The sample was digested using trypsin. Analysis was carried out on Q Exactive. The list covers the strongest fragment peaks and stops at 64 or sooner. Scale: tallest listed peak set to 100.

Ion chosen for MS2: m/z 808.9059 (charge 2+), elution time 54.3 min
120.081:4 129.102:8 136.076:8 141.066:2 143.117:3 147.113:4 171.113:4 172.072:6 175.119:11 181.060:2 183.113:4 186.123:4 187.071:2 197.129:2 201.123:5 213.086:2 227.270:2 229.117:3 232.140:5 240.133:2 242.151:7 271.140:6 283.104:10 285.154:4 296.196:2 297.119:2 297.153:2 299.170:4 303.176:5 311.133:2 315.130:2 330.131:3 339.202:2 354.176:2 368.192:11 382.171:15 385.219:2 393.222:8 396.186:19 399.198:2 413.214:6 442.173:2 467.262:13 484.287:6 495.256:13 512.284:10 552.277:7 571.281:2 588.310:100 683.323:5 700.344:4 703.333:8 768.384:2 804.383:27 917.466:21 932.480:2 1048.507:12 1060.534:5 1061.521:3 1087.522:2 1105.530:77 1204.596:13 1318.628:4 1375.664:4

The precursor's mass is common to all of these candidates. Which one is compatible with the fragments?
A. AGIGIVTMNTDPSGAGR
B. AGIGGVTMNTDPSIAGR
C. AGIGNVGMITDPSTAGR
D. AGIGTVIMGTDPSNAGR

The answer is C. Matched b and y ion counts: 7 for A, 8 for B, 17 for C and 7 for D.

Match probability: 99%
Fragment matches: internal GI-CO (143.117), internal GI (171.113), internal GN (172.072), y1 (175.119), internal DP (213.086), y2 (232.140), b3 (242.151), internal GNV (271.140), internal IGN (285.154), b4 (299.170), y3 (303.176), a5 (385.219), b5-NH3 (396.186), b5 (413.214), a6 (484.287), b6-NH3 (495.256), b6 (512.284), b7-NH3 (552.277), y6-NH3 (571.281), y6 (588.310), b8-NH3 (683.323), b8 (700.344), y7 (703.333), y8 (804.383), y9 (917.466), y10 (1048.507), y11-H2O (1087.522), y11 (1105.530), y12 (1204.596), y13 (1318.628), y14 (1375.664)